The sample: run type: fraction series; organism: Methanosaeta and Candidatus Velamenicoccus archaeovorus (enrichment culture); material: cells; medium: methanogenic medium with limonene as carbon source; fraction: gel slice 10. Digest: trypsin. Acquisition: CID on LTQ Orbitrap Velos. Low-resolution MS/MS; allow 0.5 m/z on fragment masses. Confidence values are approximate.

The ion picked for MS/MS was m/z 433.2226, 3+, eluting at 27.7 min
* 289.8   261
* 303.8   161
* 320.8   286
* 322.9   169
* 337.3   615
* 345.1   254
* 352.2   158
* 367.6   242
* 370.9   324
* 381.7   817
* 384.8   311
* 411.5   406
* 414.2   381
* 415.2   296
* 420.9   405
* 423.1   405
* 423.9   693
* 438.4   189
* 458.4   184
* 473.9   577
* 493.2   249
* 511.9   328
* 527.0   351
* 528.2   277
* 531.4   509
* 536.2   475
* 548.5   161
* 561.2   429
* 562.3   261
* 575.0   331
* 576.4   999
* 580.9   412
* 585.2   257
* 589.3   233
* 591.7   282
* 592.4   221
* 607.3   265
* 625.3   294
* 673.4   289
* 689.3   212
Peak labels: 423.1 is y3; 536.2 is y4; 673.4 is y5; 337.3 is y5²⁺; 473.9 is y8²⁺; 531.4 is y9²⁺; 580.9 is y10²⁺; 352.2 is b3; 625.3 is b6; 381.7 is b7²⁺; 438.4 is b8²⁺; 511.9 is b9²⁺; 576.4 is b10²⁺; 384.8 is b10³⁺
Possible identities: {"HVDSSVHLFEK": "99%"}
Precursor error: -0.2 ppm
Explained intensity: 46%
Bonds covered: 8 of 10
Observed mass: 1296.646 Da